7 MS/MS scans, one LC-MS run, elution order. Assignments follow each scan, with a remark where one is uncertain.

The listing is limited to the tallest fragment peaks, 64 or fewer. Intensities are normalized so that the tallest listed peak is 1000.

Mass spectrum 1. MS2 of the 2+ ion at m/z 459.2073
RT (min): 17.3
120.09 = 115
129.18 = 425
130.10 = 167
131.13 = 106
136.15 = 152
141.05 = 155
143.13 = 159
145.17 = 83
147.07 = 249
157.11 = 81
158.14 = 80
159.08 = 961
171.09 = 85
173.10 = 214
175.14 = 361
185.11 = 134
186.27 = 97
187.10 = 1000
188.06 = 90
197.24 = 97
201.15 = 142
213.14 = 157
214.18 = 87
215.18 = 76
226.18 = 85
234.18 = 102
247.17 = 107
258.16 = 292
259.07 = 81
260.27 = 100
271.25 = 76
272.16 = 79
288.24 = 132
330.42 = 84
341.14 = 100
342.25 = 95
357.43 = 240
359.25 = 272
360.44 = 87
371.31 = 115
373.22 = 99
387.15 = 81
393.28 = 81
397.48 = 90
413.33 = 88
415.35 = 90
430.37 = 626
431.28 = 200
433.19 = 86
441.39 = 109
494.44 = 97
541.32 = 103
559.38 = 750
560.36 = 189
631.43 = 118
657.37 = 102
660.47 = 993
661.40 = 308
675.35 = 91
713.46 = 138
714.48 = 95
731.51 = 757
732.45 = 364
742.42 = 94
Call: no peptide assigned

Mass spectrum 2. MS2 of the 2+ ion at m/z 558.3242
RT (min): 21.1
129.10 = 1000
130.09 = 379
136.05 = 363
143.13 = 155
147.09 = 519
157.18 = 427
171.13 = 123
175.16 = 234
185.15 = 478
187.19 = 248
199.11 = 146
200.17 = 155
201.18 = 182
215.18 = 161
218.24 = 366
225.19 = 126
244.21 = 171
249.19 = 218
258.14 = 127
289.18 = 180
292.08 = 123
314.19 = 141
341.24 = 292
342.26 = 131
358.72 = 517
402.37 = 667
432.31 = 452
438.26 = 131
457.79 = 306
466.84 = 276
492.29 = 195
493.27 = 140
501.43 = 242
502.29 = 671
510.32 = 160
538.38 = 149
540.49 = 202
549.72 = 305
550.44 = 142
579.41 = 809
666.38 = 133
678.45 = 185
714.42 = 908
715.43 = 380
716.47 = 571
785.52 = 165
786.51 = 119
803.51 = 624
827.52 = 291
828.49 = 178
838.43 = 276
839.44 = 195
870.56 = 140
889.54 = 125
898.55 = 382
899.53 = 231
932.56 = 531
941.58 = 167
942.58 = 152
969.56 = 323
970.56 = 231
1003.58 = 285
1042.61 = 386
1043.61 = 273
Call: RVTELDIAAK, moderate, 80%
Peak identities:
129.10 = 1000 <a1 or y1-18>
130.09 = 379 <?>
136.05 = 363 <?>
143.13 = 155 <?>
147.09 = 519 <y1>
157.18 = 427 <?>
171.13 = 123 <?>
175.16 = 234 <?>
185.15 = 478 <?>
187.19 = 248 <?>
199.11 = 146 <?>
200.17 = 155 <y2-18>
201.18 = 182 <y2-17>
215.18 = 161 <?>
218.24 = 366 <y2>
225.19 = 126 <?>
244.21 = 171 <?>
249.19 = 218 <?>
258.14 = 127 <?>
289.18 = 180 <y3>
292.08 = 123 <?>
314.19 = 141 <?>
341.24 = 292 <?>
342.26 = 131 <?>
358.72 = 517 <?>
402.37 = 667 <y4>
432.31 = 452 <?>
438.26 = 131 <?>
457.79 = 306 <?>
466.84 = 276 <?>
492.29 = 195 <?>
493.27 = 140 <?>
501.43 = 242 <?>
502.29 = 671 <?>
510.32 = 160 <?>
538.38 = 149 <?>
540.49 = 202 <?>
549.72 = 305 <parent-18^2+>
550.44 = 142 <?>
579.41 = 809 <?>
666.38 = 133 <?>
678.45 = 185 <?>
714.42 = 908 <b6>
715.43 = 380 <b6 isotope>
716.47 = 571 <?>
785.52 = 165 <?>
786.51 = 119 <?>
803.51 = 624 <?>
827.52 = 291 <b7>
828.49 = 178 <b7 isotope>
838.43 = 276 <?>
839.44 = 195 <?>
870.56 = 140 <a8>
889.54 = 125 <?>
898.55 = 382 <b8>
899.53 = 231 <b8 isotope>
932.56 = 531 <?>
941.58 = 167 <y9-18 or a9>
942.58 = 152 <?>
969.56 = 323 <b9>
970.56 = 231 <b9 isotope>
1003.58 = 285 <?>
1042.61 = 386 <?>
1043.61 = 273 <?>

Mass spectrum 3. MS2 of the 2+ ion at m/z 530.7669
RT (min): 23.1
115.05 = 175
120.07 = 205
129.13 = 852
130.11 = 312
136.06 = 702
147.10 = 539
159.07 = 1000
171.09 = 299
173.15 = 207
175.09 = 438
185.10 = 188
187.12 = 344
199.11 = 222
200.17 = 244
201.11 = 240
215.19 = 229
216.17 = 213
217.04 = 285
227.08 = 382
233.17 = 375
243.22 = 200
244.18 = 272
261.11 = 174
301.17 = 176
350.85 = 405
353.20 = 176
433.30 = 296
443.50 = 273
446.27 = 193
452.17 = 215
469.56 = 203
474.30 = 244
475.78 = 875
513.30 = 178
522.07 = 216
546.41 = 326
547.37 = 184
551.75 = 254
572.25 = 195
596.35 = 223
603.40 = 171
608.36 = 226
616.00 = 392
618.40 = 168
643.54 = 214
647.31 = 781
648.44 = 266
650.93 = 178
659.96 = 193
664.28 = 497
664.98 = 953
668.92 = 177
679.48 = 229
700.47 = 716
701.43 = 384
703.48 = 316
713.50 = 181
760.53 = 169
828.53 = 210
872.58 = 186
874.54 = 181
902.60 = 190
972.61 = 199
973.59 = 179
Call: ADNLTLEER, high, 90%
Modified residues: none
Mass error: -0.4 ppm
Share of listed intensity explained: 21%
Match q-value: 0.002
Residues whose order the peaks leave open: A1-D2
Peak identities:
115.05 = 175 <?>
120.07 = 205 <?>
129.13 = 852 <?>
130.11 = 312 <?>
136.06 = 702 <?>
147.10 = 539 <?>
159.07 = 1000 <a2>
171.09 = 299 <?>
173.15 = 207 <?>
175.09 = 438 <y1>
185.10 = 188 <?>
187.12 = 344 <b2>
199.11 = 222 <?>
200.17 = 244 <?>
201.11 = 240 <?>
215.19 = 229 <?>
216.17 = 213 <?>
217.04 = 285 <?>
227.08 = 382 <?>
233.17 = 375 <?>
243.22 = 200 <?>
244.18 = 272 <?>
261.11 = 174 <?>
301.17 = 176 <b3>
350.85 = 405 <?>
353.20 = 176 <?>
433.30 = 296 <y3>
443.50 = 273 <?>
446.27 = 193 <?>
452.17 = 215 <?>
469.56 = 203 <?>
474.30 = 244 <?>
475.78 = 875 <?>
513.30 = 178 <?>
522.07 = 216 <parent-18^2+>
546.41 = 326 <y4>
547.37 = 184 <?>
551.75 = 254 <?>
572.25 = 195 <?>
596.35 = 223 <?>
603.40 = 171 <?>
608.36 = 226 <?>
616.00 = 392 <?>
618.40 = 168 <?>
643.54 = 214 <?>
647.31 = 781 <y5>
648.44 = 266 <y5 isotope>
650.93 = 178 <?>
659.96 = 193 <?>
664.28 = 497 <?>
664.98 = 953 <?>
668.92 = 177 <?>
679.48 = 229 <?>
700.47 = 716 <?>
701.43 = 384 <?>
703.48 = 316 <?>
713.50 = 181 <?>
760.53 = 169 <y6>
828.53 = 210 <?>
872.58 = 186 <?>
874.54 = 181 <y7>
902.60 = 190 <?>
972.61 = 199 <?>
973.59 = 179 <?>

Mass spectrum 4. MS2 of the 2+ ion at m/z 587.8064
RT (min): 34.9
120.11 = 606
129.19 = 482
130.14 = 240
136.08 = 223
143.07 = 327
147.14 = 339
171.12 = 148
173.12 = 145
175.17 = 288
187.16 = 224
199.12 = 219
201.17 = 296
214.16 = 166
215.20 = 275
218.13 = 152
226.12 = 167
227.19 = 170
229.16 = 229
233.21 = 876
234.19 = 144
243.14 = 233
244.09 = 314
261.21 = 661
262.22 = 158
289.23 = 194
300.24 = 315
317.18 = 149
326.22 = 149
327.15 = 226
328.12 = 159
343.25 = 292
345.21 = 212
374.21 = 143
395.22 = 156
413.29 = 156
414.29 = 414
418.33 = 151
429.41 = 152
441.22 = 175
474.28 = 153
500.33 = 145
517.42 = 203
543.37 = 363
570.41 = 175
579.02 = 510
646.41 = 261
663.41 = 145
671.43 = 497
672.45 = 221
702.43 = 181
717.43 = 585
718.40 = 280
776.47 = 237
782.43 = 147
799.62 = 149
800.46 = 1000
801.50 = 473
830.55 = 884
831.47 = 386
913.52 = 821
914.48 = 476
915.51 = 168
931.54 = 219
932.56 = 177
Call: SSGIGADIEAVR, moderate, 75%
Peak identities:
120.11 = 606 <?>
129.19 = 482 <?>
130.14 = 240 <?>
136.08 = 223 <?>
143.07 = 327 <?>
147.14 = 339 <a2>
171.12 = 148 <?>
173.12 = 145 <?>
175.17 = 288 <b2 or y1>
187.16 = 224 <?>
199.12 = 219 <?>
201.17 = 296 <?>
214.16 = 166 <b3-18>
215.20 = 275 <?>
218.13 = 152 <?>
226.12 = 167 <?>
227.19 = 170 <?>
229.16 = 229 <?>
233.21 = 876 <?>
234.19 = 144 <?>
243.14 = 233 <?>
244.09 = 314 <?>
261.21 = 661 <?>
262.22 = 158 <?>
289.23 = 194 <?>
300.24 = 315 <?>
317.18 = 149 <a4>
326.22 = 149 <?>
327.15 = 226 <b4-18 or y3-18>
328.12 = 159 <?>
343.25 = 292 <?>
345.21 = 212 <b4 or y3>
374.21 = 143 <a5>
395.22 = 156 <?>
413.29 = 156 <?>
414.29 = 414 <?>
418.33 = 151 <?>
429.41 = 152 <?>
441.22 = 175 <?>
474.28 = 153 <y4>
500.33 = 145 <?>
517.42 = 203 <?>
543.37 = 363 <?>
570.41 = 175 <b7-18 or y5-17>
579.02 = 510 <parent-18^2+>
646.41 = 261 <?>
663.41 = 145 <?>
671.43 = 497 <?>
672.45 = 221 <?>
702.43 = 181 <y6>
717.43 = 585 <?>
718.40 = 280 <?>
776.47 = 237 <?>
782.43 = 147 <?>
799.62 = 149 <?>
800.46 = 1000 <?>
801.50 = 473 <?>
830.55 = 884 <y8>
831.47 = 386 <y8 isotope>
913.52 = 821 <?>
914.48 = 476 <?>
915.51 = 168 <?>
931.54 = 219 <?>
932.56 = 177 <?>

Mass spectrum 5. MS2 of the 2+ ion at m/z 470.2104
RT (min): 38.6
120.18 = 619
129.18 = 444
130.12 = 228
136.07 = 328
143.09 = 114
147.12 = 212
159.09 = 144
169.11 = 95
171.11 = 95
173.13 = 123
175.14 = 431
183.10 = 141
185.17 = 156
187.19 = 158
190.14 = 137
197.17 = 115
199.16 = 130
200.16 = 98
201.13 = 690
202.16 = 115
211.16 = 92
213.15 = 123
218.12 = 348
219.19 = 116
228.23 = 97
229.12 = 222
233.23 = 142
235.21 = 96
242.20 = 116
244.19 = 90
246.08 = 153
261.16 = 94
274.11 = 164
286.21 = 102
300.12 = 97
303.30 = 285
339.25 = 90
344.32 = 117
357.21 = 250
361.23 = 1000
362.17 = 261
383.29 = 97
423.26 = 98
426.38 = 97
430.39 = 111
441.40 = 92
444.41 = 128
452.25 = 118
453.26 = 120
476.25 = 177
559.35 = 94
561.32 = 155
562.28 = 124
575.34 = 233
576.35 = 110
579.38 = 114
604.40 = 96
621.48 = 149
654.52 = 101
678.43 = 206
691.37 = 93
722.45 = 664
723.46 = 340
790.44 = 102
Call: GC[Carbamidomethyl]FVDWR, high, 95%
Modified residues: carbamidomethylation on C2
Mass error: -0.7 ppm
Share of listed intensity explained: 36%
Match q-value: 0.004
Residues whose order the peaks leave open: G1-C2
Peak identities:
120.18 = 619 <imm F>
129.18 = 444 <?>
130.12 = 228 <?>
136.07 = 328 <?>
143.09 = 114 <?>
147.12 = 212 <?>
159.09 = 144 <imm W>
169.11 = 95 <?>
171.11 = 95 <?>
173.13 = 123 <?>
175.14 = 431 <y1>
183.10 = 141 <?>
185.17 = 156 <?>
187.19 = 158 <?>
190.14 = 137 <a2>
197.17 = 115 <?>
199.16 = 130 <?>
200.16 = 98 <?>
201.13 = 690 <?>
202.16 = 115 <?>
211.16 = 92 <?>
213.15 = 123 <?>
218.12 = 348 <b2>
219.19 = 116 <?>
228.23 = 97 <?>
229.12 = 222 <?>
233.23 = 142 <?>
235.21 = 96 <?>
242.20 = 116 <?>
244.19 = 90 <?>
246.08 = 153 <?>
261.16 = 94 <?>
274.11 = 164 <?>
286.21 = 102 <?>
300.12 = 97 <?>
303.30 = 285 <?>
339.25 = 90 <?>
344.32 = 117 <?>
357.21 = 250 <?>
361.23 = 1000 <y2>
362.17 = 261 <y2 isotope>
383.29 = 97 <?>
423.26 = 98 <?>
426.38 = 97 <?>
430.39 = 111 <?>
441.40 = 92 <?>
444.41 = 128 <?>
452.25 = 118 <?>
453.26 = 120 <?>
476.25 = 177 <y3>
559.35 = 94 <?>
561.32 = 155 <?>
562.28 = 124 <?>
575.34 = 233 <y4>
576.35 = 110 <y4 isotope>
579.38 = 114 <?>
604.40 = 96 <?>
621.48 = 149 <?>
654.52 = 101 <?>
678.43 = 206 <?>
691.37 = 93 <?>
722.45 = 664 <y5>
723.46 = 340 <y5 isotope>
790.44 = 102 <?>

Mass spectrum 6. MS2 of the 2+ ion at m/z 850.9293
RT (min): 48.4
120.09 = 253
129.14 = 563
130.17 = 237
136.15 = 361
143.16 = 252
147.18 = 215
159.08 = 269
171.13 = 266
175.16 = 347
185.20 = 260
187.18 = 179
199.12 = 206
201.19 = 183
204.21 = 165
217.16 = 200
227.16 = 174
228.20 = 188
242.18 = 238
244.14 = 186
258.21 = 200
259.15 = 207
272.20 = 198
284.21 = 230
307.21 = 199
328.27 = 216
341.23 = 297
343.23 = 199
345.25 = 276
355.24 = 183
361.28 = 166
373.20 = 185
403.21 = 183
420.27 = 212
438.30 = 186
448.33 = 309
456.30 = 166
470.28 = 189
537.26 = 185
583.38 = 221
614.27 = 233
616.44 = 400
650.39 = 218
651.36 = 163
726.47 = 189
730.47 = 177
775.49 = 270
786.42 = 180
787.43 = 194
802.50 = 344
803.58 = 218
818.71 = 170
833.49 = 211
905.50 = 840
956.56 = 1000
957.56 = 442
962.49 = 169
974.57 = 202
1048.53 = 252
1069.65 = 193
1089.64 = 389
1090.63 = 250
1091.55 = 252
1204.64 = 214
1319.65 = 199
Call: DGVTTGTIPENPVLC[Carbamidomethyl]K, very high, 99%
Modified residues: carbamidomethylation on C15
Mass error: -0.6 ppm
Share of listed intensity explained: 31%
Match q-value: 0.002
Residues whose order the peaks leave open: D1-V3, T5-T7, P9-E10, P12-V13
Peak identities:
120.09 = 253 <?>
129.14 = 563 <y1-18>
130.17 = 237 <?>
136.15 = 361 <?>
143.16 = 252 <?>
147.18 = 215 <y1>
159.08 = 269 <?>
171.13 = 266 <?>
175.16 = 347 <?>
185.20 = 260 <?>
187.18 = 179 <?>
199.12 = 206 <?>
201.19 = 183 <?>
204.21 = 165 <?>
217.16 = 200 <?>
227.16 = 174 <?>
228.20 = 188 <?>
242.18 = 238 <?>
244.14 = 186 <a3>
258.21 = 200 <?>
259.15 = 207 <?>
272.20 = 198 <b3>
284.21 = 230 <?>
307.21 = 199 <y2>
328.27 = 216 <?>
341.23 = 297 <?>
343.23 = 199 <?>
345.25 = 276 <a4>
355.24 = 183 <b4-18>
361.28 = 166 <?>
373.20 = 185 <b4>
403.21 = 183 <y3-17>
420.27 = 212 <y3>
438.30 = 186 <?>
448.33 = 309 <?>
456.30 = 166 <b5-18>
470.28 = 189 <?>
537.26 = 185 <?>
583.38 = 221 <?>
614.27 = 233 <b7-18>
616.44 = 400 <y5>
650.39 = 218 <?>
651.36 = 163 <?>
726.47 = 189 <?>
730.47 = 177 <y6>
775.49 = 270 <?>
786.42 = 180 <?>
787.43 = 194 <?>
802.50 = 344 <?>
803.58 = 218 <?>
818.71 = 170 <?>
833.49 = 211 <?>
905.50 = 840 <?>
956.56 = 1000 <y8>
957.56 = 442 <y8 isotope>
962.49 = 169 <?>
974.57 = 202 <?>
1048.53 = 252 <?>
1069.65 = 193 <y9>
1089.64 = 389 <?>
1090.63 = 250 <?>
1091.55 = 252 <?>
1204.64 = 214 <?>
1319.65 = 199 <?>

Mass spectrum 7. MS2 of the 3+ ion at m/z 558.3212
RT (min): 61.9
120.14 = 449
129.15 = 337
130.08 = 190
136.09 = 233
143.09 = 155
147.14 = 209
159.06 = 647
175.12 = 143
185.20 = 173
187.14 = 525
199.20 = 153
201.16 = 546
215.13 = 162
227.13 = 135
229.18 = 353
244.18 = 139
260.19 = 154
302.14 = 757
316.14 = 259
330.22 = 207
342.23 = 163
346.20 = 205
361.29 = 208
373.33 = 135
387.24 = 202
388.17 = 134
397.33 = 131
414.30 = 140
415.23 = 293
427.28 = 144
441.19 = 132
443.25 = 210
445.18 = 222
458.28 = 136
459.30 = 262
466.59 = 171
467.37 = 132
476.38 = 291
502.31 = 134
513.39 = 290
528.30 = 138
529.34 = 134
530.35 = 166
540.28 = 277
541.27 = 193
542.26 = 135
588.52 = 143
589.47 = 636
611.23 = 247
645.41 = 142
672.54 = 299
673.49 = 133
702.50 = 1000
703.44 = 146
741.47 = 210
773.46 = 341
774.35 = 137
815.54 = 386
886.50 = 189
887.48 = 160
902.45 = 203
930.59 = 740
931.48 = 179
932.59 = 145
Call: KAVDVLDPYGIELLK, very high, 98%
Modified residues: none
Mass error: -1.8 ppm
Share of listed intensity explained: 18%
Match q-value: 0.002
Residues whose order the peaks leave open: K1-D4, L6-D7, P8-Y9, G10-I11
Peak identities:
120.14 = 449 <?>
129.15 = 337 <y1-18>
130.08 = 190 <?>
136.09 = 233 <imm Y>
143.09 = 155 <?>
147.14 = 209 <y1>
159.06 = 647 <?>
175.12 = 143 <?>
185.20 = 173 <?>
187.14 = 525 <y3^2+>
199.20 = 153 <?>
201.16 = 546 <?>
215.13 = 162 <?>
227.13 = 135 <?>
229.18 = 353 <?>
244.18 = 139 <?>
260.19 = 154 <y2>
302.14 = 757 <?>
316.14 = 259 <?>
330.22 = 207 <?>
342.23 = 163 <?>
346.20 = 205 <?>
361.29 = 208 <?>
373.33 = 135 <y3>
387.24 = 202 <?>
388.17 = 134 <?>
397.33 = 131 <b4-17>
414.30 = 140 <b4>
415.23 = 293 <?>
427.28 = 144 <?>
441.19 = 132 <?>
443.25 = 210 <?>
445.18 = 222 <?>
458.28 = 136 <?>
459.30 = 262 <?>
466.59 = 171 <?>
467.37 = 132 <?>
476.38 = 291 <?>
502.31 = 134 <y4>
513.39 = 290 <b5>
528.30 = 138 <?>
529.34 = 134 <?>
530.35 = 166 <?>
540.28 = 277 <?>
541.27 = 193 <?>
542.26 = 135 <?>
588.52 = 143 <?>
589.47 = 636 <?>
611.23 = 247 <?>
645.41 = 142 <?>
672.54 = 299 <y6>
673.49 = 133 <y6 isotope>
702.50 = 1000 <?>
703.44 = 146 <?>
741.47 = 210 <b7>
773.46 = 341 <?>
774.35 = 137 <?>
815.54 = 386 <?>
886.50 = 189 <?>
887.48 = 160 <?>
902.45 = 203 <?>
930.59 = 740 <?>
931.48 = 179 <?>
932.59 = 145 <?>

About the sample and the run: Organism(s): Exaiptasia diaphana. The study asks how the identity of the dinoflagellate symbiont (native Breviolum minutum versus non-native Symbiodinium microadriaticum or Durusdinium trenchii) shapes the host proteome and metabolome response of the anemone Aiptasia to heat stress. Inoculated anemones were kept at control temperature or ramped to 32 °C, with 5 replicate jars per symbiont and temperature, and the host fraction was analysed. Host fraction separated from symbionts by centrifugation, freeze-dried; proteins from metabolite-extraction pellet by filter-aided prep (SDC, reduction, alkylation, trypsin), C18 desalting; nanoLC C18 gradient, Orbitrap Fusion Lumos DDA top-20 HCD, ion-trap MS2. Sample conditions: material: host tissue fraction (symbionts removed). Proteins were proteolysed with trypsin. For these measurements the instrument was Orbitrap Fusion Lumos and fragmentation was done by HCD. Fragment tolerance: 0.5 m/z.